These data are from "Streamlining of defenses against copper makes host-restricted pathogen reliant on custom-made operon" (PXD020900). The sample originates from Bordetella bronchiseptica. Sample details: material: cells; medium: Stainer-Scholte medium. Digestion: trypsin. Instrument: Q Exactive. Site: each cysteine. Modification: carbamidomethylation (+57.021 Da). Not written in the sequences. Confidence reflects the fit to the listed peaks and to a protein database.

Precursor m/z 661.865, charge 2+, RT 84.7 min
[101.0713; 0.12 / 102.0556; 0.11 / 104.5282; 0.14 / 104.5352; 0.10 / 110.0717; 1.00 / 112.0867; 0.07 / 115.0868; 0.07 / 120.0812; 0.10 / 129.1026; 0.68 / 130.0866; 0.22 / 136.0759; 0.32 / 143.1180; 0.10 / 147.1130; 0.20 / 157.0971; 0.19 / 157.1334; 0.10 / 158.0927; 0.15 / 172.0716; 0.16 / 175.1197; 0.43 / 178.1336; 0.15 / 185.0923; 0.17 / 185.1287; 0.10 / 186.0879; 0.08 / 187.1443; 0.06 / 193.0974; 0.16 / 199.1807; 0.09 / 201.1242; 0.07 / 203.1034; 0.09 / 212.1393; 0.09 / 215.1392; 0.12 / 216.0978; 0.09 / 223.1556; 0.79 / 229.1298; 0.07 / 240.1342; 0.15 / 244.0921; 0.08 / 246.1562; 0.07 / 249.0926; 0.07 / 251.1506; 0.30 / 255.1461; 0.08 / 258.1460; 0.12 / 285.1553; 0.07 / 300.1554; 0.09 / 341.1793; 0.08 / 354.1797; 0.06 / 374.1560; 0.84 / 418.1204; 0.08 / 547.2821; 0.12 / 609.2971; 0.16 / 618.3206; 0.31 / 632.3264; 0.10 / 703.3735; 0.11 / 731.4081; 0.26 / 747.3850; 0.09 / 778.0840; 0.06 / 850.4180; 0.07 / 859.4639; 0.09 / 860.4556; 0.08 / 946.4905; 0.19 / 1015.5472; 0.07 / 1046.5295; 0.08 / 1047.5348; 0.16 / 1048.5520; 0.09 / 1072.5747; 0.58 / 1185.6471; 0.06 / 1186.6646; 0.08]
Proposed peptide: HIGQALGSAELAR
Est. probability: 99%
Mods: none
Theoretical neutral mass: 1321.7102 Da
Bond coverage: 5 of 12
Source protein: Tripartite tricarboxylate transporter family receptor (L490_4783, A0ABR4RFU4)
Position in protein: 269-281
Interpreted peaks: 101.07 Imm-Q, 102.06 Imm-E, 110.07 Imm-H, 112.09 Imm-R-NH3, 158.09 y1-NH3, 175.12 y1, 216.10 internal GSA, 223.16 a2, 229.13 y2-NH3, 240.13 internal LGS-H2O, 246.16 y2, 251.15 b2, 258.15 internal LGS, 703.37 y7, 747.39 b8-NH3, 1015.55 y10, 1072.57 y11